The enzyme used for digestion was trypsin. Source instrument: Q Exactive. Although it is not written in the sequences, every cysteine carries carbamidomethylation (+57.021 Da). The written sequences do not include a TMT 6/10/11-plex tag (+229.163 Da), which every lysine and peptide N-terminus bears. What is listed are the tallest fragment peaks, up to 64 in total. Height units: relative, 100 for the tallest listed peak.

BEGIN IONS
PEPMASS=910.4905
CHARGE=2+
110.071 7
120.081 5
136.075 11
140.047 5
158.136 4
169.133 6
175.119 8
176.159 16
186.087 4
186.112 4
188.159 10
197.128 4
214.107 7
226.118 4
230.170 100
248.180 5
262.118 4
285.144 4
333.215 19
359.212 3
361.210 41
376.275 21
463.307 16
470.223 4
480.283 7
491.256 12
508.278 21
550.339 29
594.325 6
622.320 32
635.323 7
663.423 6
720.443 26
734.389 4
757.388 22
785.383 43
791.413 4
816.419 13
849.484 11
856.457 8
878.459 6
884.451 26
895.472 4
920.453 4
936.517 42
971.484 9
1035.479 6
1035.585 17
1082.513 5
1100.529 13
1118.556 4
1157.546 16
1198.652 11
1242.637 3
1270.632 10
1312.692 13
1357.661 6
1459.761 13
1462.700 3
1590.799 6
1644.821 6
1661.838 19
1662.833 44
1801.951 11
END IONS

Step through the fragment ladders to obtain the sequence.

The precursor appears at m/z 910.4905 with charge 2+; its neutral mass is 1818.966 Da.

The y series goes from the C-terminus, and its starting value is water plus a proton (19.018):
y1 376.275: +357.257 = K(+229.16)
y2 463.307: +87.032 = S
y3 550.339: +87.032 = S
y4 663.423: +113.084 = L/I
y5 720.443: +57.020 = G
y6 849.484: +129.041 = E
y7 936.517: +87.033 = S
y8 1035.585: +99.068 = V
y9 1198.652: +163.067 = Y
y10 1312.692: +114.040 = N
y11 1459.761: +147.069 = F
Remaining mass between the last y ion and MH+: 360.21 = M with the terminal +229.16

b series, N-terminal end first, starting from the mass of a proton (1.007):
b1 361.210: +360.203 = M with the terminal +229.16
b2 508.278: +147.068 = F
b3 622.320: +114.042 = N
b4 785.383: +163.063 = Y
b5 884.451: +99.068 = V
b6 971.484: +87.033 = S
b7 1100.529: +129.045 = E
b8 1157.546: +57.017 = G
b9 1270.632: +113.086 = L/I
b10 1357.661: +87.029 = S
MH+ minus water minus the last b ion: 444.30 = a gap that fits K(+229.16) + S (order open)

The peptide comes out as MFNYVSEGISSK, calculated mass 1818.959 Da. The masses do not tell L from I, so that choice is not read from the ladders.

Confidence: 99%
Annotated peaks:
F immonium	120.08
Y immonium	136.08
whole tag	230.17
internal-FN	262.12
a1	333.22
b1	361.21
y1	376.28
y2	463.31
a2	480.28
b2	508.28
y3	550.34
a3	594.33
b3	622.32
y4	663.42
y5	720.44
a4	757.39
b4	785.38
y6	849.48
a5	856.46
b5	884.45
y7	936.52
b6	971.48
y8	1035.59
b7-H2O	1082.51
b7	1100.53
b8	1157.55
y9	1198.65
a9	1242.64
b9	1270.63
y10	1312.69
b10	1357.66
y11	1459.76